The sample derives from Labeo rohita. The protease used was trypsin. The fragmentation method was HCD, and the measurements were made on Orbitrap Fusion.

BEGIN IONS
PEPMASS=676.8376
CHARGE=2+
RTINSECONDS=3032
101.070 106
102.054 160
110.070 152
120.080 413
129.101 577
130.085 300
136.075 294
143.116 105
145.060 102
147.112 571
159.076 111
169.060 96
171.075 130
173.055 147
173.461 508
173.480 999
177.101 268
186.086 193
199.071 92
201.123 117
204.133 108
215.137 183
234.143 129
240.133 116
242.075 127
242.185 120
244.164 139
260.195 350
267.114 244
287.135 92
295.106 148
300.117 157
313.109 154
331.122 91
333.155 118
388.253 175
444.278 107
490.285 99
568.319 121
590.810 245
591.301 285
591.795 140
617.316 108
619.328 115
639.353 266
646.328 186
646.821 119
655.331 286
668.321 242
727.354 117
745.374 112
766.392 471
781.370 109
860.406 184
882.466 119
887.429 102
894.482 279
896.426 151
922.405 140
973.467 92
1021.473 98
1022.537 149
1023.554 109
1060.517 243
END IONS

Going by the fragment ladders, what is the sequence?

With a charge of 2+, the precursor at m/z 676.8376 amounts to 1351.661 Da as a neutral molecule.

y-ion ladder, read starting at the C-terminus, from H2O plus a proton (19.018):
y1 147.112: +128.094 = K
y2 260.195: +113.083 = L/I
y4 490.285: +230.090 = possibly E + T, or M + V (order not shown)
y5 619.328: +129.043 = E
y6 766.392: +147.064 = F
y7 894.482: +128.090 = K
y8 1022.537: +128.055 = Q
Gap from the last y ion to MH+: 330.13 = an unassigned stretch

The b-ion series, read from the N-terminus, with a start of 1.007 (one proton):
b 173.055: +172.048 = possibly D + G (order not shown)
b 331.122: +158.067 = possibly A + S, or G + T (order not shown)

These singly charged ions give only part of the sequence: <gap 172.048><gap 158.067>QKFE<gap 230.090>LK. Any L could be I.

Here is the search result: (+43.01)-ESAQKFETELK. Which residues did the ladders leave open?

172.048 Da is (+43.01)-E, whose residues add up to 172.048.
158.067 Da is SA, whose residues add up to 158.069.
230.090 Da is TE, whose residues add up to 230.090.
Calculated mass 1351.662 Da; observed 1351.661 Da.

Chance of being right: 90%
Peaks accounted for: 101.070 imm Q, 102.054 imm E, 120.080 imm F, 129.101 y1-H2O+, 130.085 y1-NH3+, 145.060 a1+, 147.112 y1+, 173.055 b1+, 242.075 b2-H2O+, 242.185 y2-H2O+, 260.195 y2+, 287.135 int(SAQ), 313.109 b3-H2O+, 331.122 b3+, 490.285 y4+, 590.810 y10++, 619.328 y5+, 668.321 precursor-NH3++, 766.392 y6+, 894.482 y7+, 1022.537 y8+